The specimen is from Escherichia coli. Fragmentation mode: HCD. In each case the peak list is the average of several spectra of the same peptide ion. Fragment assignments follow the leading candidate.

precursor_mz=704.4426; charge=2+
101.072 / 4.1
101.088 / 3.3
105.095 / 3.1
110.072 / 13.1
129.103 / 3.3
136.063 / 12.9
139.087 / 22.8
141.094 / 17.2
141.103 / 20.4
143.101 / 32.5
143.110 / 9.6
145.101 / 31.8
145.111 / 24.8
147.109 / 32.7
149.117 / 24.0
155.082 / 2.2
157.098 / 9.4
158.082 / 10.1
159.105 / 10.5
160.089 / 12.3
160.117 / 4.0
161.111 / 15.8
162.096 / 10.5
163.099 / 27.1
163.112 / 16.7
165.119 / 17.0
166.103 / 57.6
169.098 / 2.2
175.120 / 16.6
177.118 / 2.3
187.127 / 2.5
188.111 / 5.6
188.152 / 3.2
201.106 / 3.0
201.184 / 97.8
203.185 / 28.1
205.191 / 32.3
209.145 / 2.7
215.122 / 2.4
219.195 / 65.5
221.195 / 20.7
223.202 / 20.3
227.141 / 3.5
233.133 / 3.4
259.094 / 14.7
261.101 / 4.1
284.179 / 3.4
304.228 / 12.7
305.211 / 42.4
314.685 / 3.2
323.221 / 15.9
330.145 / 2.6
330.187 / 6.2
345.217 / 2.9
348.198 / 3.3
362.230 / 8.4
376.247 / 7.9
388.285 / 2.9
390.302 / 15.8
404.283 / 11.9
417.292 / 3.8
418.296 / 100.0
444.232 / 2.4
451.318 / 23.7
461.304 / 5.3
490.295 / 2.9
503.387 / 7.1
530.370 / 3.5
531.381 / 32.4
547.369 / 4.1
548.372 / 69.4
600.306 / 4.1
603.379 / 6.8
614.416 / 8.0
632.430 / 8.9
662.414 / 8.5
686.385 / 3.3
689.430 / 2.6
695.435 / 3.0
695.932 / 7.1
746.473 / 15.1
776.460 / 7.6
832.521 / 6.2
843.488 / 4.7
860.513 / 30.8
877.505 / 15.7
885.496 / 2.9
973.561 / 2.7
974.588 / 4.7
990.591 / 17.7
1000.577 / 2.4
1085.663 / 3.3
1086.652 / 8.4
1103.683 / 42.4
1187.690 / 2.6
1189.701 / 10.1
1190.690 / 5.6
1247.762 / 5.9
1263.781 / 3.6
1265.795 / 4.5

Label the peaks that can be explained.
{"451.318": "y1 +K[iTRAQ8plex]", "548.372": "y2 +P", "662.414": "y3 +N", "776.460": "y4 +N", "877.505": "y5 +T", "990.591": "y6 +L", "418.296": "b1 +[iTRAQ8plex]-L", "531.381": "b2 +L", "632.430": "b3 +T", "746.473": "b4 +N", "860.513": "b5 +N", "973.561": "y6-NH3", "614.416": "b3-H2O", "843.488": "b5-NH3", "390.302": "a1", "503.387": "a2", "832.521": "a5", "695.435": "parent-H2O++", "695.932": "parent-NH3++", "330.145": "internal-TNN", "305.211": "intact tag"}

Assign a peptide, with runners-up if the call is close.
[iTRAQ8plex]-LLTNNPK[iTRAQ8plex]
Probability correct: 0.99
Other possibilities: none

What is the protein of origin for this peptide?
GTP cyclohydrolase-2 (ribA, P0A7I7), residues 147 to 153.

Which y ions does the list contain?
y1, y2, y3, y4, y5 and y6.

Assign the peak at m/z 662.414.
m/z 662.414 is y3: the last 3 residues (NPK), charge 1+.

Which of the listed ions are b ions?
b1, b2, b3, b4 and b5.